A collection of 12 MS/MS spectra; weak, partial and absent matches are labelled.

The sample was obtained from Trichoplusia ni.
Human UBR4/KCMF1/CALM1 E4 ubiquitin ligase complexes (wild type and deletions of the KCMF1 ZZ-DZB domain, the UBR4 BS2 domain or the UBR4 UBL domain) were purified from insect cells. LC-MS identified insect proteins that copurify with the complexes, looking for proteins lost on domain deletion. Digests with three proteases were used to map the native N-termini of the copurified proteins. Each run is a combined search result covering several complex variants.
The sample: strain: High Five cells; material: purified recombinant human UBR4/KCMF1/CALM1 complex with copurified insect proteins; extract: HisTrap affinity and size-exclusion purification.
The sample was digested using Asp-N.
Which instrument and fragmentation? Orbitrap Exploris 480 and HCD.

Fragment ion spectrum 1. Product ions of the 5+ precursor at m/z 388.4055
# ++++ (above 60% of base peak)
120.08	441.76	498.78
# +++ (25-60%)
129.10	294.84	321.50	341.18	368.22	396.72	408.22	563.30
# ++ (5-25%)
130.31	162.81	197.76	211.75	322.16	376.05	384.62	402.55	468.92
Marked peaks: y7++ 441.76; y7+++ 294.84; y8++ 498.78; y9++ 563.30; y10+++ 408.22; b3 341.18; immonium F 120.08
Leading candidate: DPKLFDPENPVRAHRF, 90%
PTMs: none
Theoretical neutral mass: 1936.9908 Da
Mass error: +0.2 ppm
Residues the ladder does not order: D1-K3, L4-D6, P10-F16

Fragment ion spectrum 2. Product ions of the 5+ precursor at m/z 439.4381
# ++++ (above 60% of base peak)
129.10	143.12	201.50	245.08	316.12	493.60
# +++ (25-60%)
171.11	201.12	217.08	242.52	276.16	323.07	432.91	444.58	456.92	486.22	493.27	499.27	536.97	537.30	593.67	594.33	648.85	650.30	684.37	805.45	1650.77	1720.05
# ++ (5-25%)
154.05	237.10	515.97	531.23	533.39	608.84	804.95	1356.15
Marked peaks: y2 276.16; y11++ 648.85; y12++ 684.37; y13+++ 499.27; y14++ 804.95; y14+++ 536.97; y16+++ 593.67; b2 245.08; b3 316.12; b5 486.22; a2 217.08; y14+++ isotope 537.30; y14++ isotope 805.45
Leading candidate: DEAVAVLQAHQAKQQATKKE, 90%
PTMs: none
Theoretical neutral mass: 2192.1549 Da
Mass error: -0.4 ppm
Residues the ladder does not order: D1-E2, H10-K18, K19-E20

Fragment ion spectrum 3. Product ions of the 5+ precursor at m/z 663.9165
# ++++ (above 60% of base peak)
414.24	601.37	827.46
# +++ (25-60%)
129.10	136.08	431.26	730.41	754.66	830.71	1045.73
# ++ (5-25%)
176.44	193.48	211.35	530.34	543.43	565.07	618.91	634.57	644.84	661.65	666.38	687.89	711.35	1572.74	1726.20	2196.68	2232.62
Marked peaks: y4 431.26; y5 530.34; y6 601.37; y7 730.41; y8 827.46; y8++ 414.24; y1-H2O 129.10; immonium Y 136.08
Leading candidate: DNQDYKSEPYKSESGFKSTEPAPEAVGQVK, 60%

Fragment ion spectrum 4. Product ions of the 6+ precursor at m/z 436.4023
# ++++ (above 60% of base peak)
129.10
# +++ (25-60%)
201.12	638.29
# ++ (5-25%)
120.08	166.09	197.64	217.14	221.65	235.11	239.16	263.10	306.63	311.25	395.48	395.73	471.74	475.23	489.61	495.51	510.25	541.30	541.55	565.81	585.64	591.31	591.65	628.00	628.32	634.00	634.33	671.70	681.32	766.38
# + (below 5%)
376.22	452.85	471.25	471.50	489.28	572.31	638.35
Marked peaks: y4 475.23; y5 638.29; y6 766.38; y14+++ 572.31; y15+++ 591.31; y16+++ 634.00; y17+++ 671.70; y15+++ isotope 591.65; y16+++ isotope 634.33
Leading candidate: MKPLMLQGHERAITQIKYNREG, 90%
PTMs: none
Theoretical neutral mass: 2612.3679 Da
Mass error: +0.8 ppm
Residues the ladder does not order: M1-M5, H9-I16, N19-G22

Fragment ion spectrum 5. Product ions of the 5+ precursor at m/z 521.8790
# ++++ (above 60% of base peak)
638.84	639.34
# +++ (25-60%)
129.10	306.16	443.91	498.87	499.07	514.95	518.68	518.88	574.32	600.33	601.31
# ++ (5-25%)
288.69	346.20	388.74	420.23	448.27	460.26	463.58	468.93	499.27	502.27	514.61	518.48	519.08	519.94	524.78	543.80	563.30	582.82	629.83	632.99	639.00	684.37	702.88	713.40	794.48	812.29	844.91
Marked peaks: y2 306.16; y7++ 460.26; y8++ 524.78; y9++ 574.32; y10++ 638.84; y11++ 702.88; y11+++ 468.93; y12+++ 514.61; y15+++ 639.00; y19^5 498.87; b4 563.30; b5++ 346.20; b9++ 601.31; b10+++ 443.91; b12+++ 519.94; y10-H2O++ 629.83; internal-YRK 448.27; internal-KLME 502.27; y19^5 isotope 499.07; y19^5 2nd isotope 499.27; y12+++ isotope 514.95; y10++ isotope 639.34
Leading candidate: DYRKKLMEHKEVESRLKEMR, 90%
PTMs: none
Theoretical neutral mass: 2604.3628 Da
Mass error: -1.6 ppm
Residues the ladder does not order: Y2-K4, L6-E8, S14-E18, M19-R20

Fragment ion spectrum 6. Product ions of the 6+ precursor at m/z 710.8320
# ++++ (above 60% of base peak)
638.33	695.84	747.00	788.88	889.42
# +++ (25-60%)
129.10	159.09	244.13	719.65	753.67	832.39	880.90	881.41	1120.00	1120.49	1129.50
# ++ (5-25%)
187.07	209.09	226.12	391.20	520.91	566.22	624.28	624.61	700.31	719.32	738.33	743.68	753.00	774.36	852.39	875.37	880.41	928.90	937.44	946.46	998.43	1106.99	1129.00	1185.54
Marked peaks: y4 566.22; y11++ 638.33; y12++ 695.84; y13++ 788.88; y14++ 832.39; y15++ 889.42; b2 244.13; b3 391.20; b16+++ 624.28; b18+++ 700.31; b19+++ 719.32; b20++ 1129.00; b20+++ 753.00; b21++ 1185.54; y15-H2O++ 880.41; y15-NH3++ 880.90; y16-NH3++ 937.44; b2-H2O 226.12; b20-H2O++ 1120.00; b20-NH3++ 1120.49; immonium W 159.09; b16+++ isotope 624.61; b19+++ isotope 719.65; y15-NH3++ isotope 881.41; b20++ isotope 1129.50
Leading candidate: DKFVC(cam)GGARGQFYHC(cam)SIDGTLINSWDGVRVNALC(cam)C(cam)RA, 90%
PTMs: carbamidomethylation on C5, carbamidomethylation on C15, carbamidomethylation on C34 and carbamidomethylation on C35
Theoretical neutral mass: 4258.9670 Da
Mass error: -4.4 ppm
Residues the ladder does not order: D1-K2, V4-S16, I17-D18, G27-L33, C34-A37

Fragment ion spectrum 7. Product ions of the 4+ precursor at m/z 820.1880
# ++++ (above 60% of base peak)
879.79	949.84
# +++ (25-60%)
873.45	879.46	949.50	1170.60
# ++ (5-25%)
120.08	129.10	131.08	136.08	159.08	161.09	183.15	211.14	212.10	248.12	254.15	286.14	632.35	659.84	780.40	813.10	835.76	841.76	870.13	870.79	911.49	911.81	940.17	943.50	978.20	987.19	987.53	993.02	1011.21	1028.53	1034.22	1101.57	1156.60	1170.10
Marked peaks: y2 161.09; y3 248.12; y18++ 911.49; b3 286.14; b20++ 1101.57; b21++ 1170.10; b21+++ 780.40; b23+++ 841.76; b24+++ 879.46; b25+++ 911.81; b26+++ 949.50; b27+++ 987.19; b6-H2O 632.35; a2 159.08; immonium F 120.08; b24+++ isotope 879.79; b26+++ isotope 949.84; b27+++ isotope 987.53; b21++ isotope 1170.60
Leading candidate: DAVVKHVLEGHDRGVNWAAFHPSLPLIASAA, 90%
PTMs: none
Theoretical neutral mass: 3276.7156 Da
Mass error: +2.2 ppm
Residues the ladder does not order: D1-V3, V4-R13, G14-F20, P22-S23

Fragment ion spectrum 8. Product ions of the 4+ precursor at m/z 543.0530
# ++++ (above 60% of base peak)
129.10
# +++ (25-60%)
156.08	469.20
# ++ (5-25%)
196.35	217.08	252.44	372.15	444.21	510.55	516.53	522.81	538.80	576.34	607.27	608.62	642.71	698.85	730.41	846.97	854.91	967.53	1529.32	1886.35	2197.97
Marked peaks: y1 156.08; y3 372.15; y4 469.20; y8 967.53; b4 444.21; b5 607.27; b12++ 730.41; a2 217.08; p-NH3++++ 538.80
Leading candidate: DEKAYLIKQIKELKPSEH, 90%
PTMs: none
Theoretical neutral mass: 2168.1841 Da
Mass error: -0.6 ppm
Residues the ladder does not order: D1-A4, L6-I10, K11-E12, L13-K14, S16-E17

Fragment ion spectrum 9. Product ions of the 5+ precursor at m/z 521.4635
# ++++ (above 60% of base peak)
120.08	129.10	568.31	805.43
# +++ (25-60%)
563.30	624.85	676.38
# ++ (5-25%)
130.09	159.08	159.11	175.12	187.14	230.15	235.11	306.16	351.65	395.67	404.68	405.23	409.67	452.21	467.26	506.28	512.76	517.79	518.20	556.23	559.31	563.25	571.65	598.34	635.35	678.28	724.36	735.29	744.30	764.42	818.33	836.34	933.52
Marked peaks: y1 175.12; y5 598.34; y11++ 635.35; y16+++ 571.65; b4 518.20; b6 744.30; immonium F 120.08
Leading candidate: DMRDPEFSVASVKESDVIHASKR, 90%
PTMs: none
Theoretical neutral mass: 2602.2809 Da
Mass error: +0.1 ppm
Residues the ladder does not order: D1-D4, P5-E6, S8-V12, K13-I18, H19-K22

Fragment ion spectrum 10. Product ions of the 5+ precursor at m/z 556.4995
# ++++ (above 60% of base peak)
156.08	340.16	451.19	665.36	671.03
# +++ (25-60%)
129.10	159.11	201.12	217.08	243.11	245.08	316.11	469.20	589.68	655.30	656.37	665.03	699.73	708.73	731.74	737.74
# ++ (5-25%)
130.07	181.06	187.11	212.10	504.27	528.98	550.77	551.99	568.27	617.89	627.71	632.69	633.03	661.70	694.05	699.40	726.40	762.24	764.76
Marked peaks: y1 156.08; y2 243.11; y3 340.16; y4 469.20; y5 568.27; y6 655.30; b2 245.08; b3 316.11; b17+++ 671.03; b18+++ 708.73; b19+++ 737.74; y4-H2O 451.19; a2 217.08; internal-SV-CO 159.11; internal-SV 187.11; internal-IS 201.12
Leading candidate: DEALPKPRRSRTKSWTTISVEPSH, 90%
PTMs: none
Theoretical neutral mass: 2777.4573 Da
Mass error: +1.4 ppm
Residues the ladder does not order: D1-E2, L4-T17

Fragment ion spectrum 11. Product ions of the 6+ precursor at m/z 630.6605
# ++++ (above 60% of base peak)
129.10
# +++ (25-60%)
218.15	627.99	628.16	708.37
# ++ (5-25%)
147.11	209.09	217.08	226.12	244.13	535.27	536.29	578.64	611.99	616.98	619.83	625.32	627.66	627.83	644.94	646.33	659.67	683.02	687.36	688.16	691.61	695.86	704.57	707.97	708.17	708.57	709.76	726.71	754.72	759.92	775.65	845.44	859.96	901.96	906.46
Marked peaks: y1 147.11; y2 218.15; y5 535.27; y8 906.46; y12++ 646.33; y13++ 695.86; y14++ 759.92; y17+++ 578.64; y18+++ 616.98; y19+++ 659.67; b2 244.13; b16++ 845.44; y1-H2O 129.10; b2-H2O 226.12; p-H2O^6 627.66; p-NH3^6 627.83; p-NH3^6 isotope 627.99; p-NH3^6 2nd isotope 628.16
Leading candidate: DKTSEAKEKASEIGKSLQDGASKVGQSIQDKTSEAK, 90%
PTMs: none
Theoretical neutral mass: 3777.9232 Da
Mass error: -1.0 ppm
Residues the ladder does not order: D1-K2, T3-S16, G20-S22, G25-I28, Q29-K31, T32-E34

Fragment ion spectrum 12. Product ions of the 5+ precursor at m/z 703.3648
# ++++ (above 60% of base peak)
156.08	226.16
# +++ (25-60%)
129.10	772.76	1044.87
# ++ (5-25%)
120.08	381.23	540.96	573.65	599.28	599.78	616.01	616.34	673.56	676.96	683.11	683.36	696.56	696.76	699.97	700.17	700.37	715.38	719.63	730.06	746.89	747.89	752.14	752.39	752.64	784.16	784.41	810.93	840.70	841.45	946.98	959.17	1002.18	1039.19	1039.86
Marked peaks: y1 156.08; y3 381.23; y10++ 599.28; y16++ 946.98; b12++ 746.89; b13++ 810.93; b13+++ 540.96; b15+++ 616.01; b18+++ 730.06; b19+++ 772.76; b24+++ 959.17; b25+++ 1002.18; b26+++ 1044.87; p-NH3^5 699.97; internal-KP 226.16; immonium F 120.08; y10++ isotope 599.78; p-NH3^5 isotope 700.17; p-NH3^5 2nd isotope 700.37
Leading candidate: DEWRPAERPVQKKPKDNLKPEGEFEQPKH, 90%
PTMs: none
Theoretical neutral mass: 3511.7960 Da
Mass error: -2.4 ppm
Residues the ladder does not order: D1-K12, P14-K15, D16-L18, P20-F24, P27-K28